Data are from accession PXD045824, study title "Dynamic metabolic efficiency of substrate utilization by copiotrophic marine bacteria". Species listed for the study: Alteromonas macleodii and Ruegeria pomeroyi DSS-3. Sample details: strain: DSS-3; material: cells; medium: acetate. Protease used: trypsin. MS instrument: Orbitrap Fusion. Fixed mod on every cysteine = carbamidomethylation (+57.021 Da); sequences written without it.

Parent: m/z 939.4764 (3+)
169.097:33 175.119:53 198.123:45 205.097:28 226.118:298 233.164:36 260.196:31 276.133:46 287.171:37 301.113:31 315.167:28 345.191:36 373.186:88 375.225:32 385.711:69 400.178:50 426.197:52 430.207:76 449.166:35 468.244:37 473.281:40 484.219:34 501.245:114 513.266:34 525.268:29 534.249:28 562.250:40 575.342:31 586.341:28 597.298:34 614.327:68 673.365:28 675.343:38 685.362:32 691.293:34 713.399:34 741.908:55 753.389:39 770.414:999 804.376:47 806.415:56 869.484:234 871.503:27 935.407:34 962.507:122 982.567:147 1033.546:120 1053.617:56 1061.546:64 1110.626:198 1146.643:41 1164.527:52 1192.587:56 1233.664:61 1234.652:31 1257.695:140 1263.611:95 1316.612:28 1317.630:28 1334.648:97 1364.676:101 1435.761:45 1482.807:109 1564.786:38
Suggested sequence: IFGDEIEMTQVAPQFGALVPAEQVAR, 0.99
PTMs: none; Mass error: -5.0 ppm; Intensity explained: 72%; Cleavages seen: 16 of 25; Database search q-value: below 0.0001; Source protein: Phenazine biosynthesis protein, PhzF family (SPO0897, Q5LV05); Protein positions: 108-133; Precursor neutral mass: 2815.407 Da; Order not fixed by the main ion series: I1-E5, T9-Q10, P13-Q14, A21-E22, Q23-A25
Fragment annotation: 175.119: y1, 473.281: y4, 673.365: y6, 770.414: y7, 385.711: y7++, 869.484: y8, 982.567: y9, 1053.617: y10, 1110.626: y11, 1257.695: y12, 1482.807: y14, 741.908: y14++, 562.250: b5, 675.343: b6, 804.376: b7, 935.407: b8, 1164.527: b10, 1263.611: b11, 1334.648: b12, 753.389: y7-NH3, 1316.612: b12-H2O, 233.164: a2, 169.097: int AP, 198.123: int PQ-CO, 205.097: int FG, 226.118: int PQ, 276.133: int QF, 373.186: int PQF, 426.197: int PAEQ, 430.207: int PQFG, 449.166: int FGDE, 501.245: int PQFGA, 525.268: int PAEQV, 614.327: int PQFGAL
Another precursor seems to contribute: VADNITAMSDGNLTVDLK (2+), giving 260.196: y2, 375.225: y3, 513.266: b5, 575.342: y5, 1061.546: y10, 1192.587: y11, 1364.676: y13